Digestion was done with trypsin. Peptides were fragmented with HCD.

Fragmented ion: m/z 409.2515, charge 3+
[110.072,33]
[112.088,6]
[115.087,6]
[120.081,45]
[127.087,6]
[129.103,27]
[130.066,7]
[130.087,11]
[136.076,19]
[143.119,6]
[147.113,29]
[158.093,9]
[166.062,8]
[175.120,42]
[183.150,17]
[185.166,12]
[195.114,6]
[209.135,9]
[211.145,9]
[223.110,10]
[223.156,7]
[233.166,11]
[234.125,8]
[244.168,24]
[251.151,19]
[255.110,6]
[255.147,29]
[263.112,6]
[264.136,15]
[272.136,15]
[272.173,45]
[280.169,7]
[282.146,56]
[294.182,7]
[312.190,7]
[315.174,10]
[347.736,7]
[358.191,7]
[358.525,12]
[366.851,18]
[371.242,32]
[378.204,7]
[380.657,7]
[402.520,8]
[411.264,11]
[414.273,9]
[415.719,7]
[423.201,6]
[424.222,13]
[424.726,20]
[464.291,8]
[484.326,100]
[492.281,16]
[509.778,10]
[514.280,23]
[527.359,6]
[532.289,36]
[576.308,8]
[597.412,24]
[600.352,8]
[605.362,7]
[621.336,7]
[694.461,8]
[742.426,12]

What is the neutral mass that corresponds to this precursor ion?
Evaluating 3 × (m/z − 1.00728) gives 1224.733 Da.

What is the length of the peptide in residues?
It has 11 residues.

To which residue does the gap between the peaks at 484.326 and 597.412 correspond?
It works out to 113.086, which fits leucine or isoleucine (L/I) (residue mass 113.084).

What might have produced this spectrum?
LHPPSPLLVPR
Match confidence: 99%

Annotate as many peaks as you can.
110.072 is immonium H | 112.088 is immonium R-NH3 | 158.093 is y(1)-NH3 | 175.120 is y(1) | 183.150 is internal PL-CO | 195.114 is internal PP | 211.145 is internal PL | 223.156 is a(2) | 251.151 is b(2) | 255.147 is y(2)-NH3 | 264.136 is internal PPS-H2O | 272.173 is y(2) | 282.146 is internal PPS | 315.174 is b(6)++ | 347.736 is y(6)++ | 371.242 is y(3) | 411.264 is internal SPLL | 484.326 is y(4) | 492.281 is internal PPSPL | 514.280 is b(5)-H2O | 532.289 is b(5) | 597.412 is y(5) | 694.461 is y(6) | 742.426 is b(7)

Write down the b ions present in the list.
b2, b5, b6 and b7.

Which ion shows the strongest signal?
m/z 484.326, ion y(4), the last 4 residues (LVPR), charge 1+.

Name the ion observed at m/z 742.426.
m/z 742.426 is b(7): the first 7 residues (LHPPSPL), charge 1+.

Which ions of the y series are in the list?
y1, y2, y3, y4, y5 and y6.